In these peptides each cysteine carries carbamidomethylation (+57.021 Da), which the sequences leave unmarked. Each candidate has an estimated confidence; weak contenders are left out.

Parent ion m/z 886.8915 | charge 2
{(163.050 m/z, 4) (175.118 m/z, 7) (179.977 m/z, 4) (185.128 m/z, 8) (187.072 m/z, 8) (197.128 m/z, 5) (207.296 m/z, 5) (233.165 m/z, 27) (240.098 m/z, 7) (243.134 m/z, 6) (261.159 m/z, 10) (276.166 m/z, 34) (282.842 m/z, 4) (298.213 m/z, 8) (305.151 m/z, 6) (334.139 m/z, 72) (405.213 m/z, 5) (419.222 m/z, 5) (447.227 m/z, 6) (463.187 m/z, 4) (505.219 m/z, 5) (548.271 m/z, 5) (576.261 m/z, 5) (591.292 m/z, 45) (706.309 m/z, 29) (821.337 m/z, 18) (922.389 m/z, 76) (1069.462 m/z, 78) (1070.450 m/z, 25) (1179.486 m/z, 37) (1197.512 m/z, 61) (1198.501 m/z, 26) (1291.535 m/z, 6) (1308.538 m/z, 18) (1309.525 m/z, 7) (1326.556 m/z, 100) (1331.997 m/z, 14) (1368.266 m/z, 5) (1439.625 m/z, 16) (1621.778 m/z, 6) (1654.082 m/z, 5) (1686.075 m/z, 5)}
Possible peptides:
  ADFLEQFTDDWETR: 99%
PTMs: none | Molecular formula: C79H109N19O28 | Theoretical neutral mass: 1771.7689 Da | Error: -0.3 ppm | Bonds covered: 12 of 13 | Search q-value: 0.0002 | Neutral mass: 1771.768 Da
Fragment matches: 1326.556 -> y10, 1069.462 -> y8, 922.389 -> y7, 334.139 -> b3, 1197.512 -> y9, 591.292 -> y4, 1179.486 -> y9-H2O, 276.166 -> y2, 706.309 -> y5, 233.165 -> internal FL-CO, 1308.538 -> y10-H2O, 821.337 -> y6, 1439.625 -> y11, 261.159 -> internal FL, 187.072 -> b2, 175.118 -> y1, 1309.525 -> y10-NH3, 243.134 -> internal LE, 447.227 -> b4, 405.213 -> y3, 576.261 -> b5, 548.271 -> a5

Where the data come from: Derived from Verticillium dahliae JR2. Sample conditions: strain: JR2; material: mycelium; medium: potato dextrose medium; time: 72 h growth; extract: GFP-Trap affinity pull-down. The protein sample was treated with trypsin for digestion. Instrument | Q Exactive HF. Fragment peaks have been charge-reduced to 1+ wherever their charge could be determined.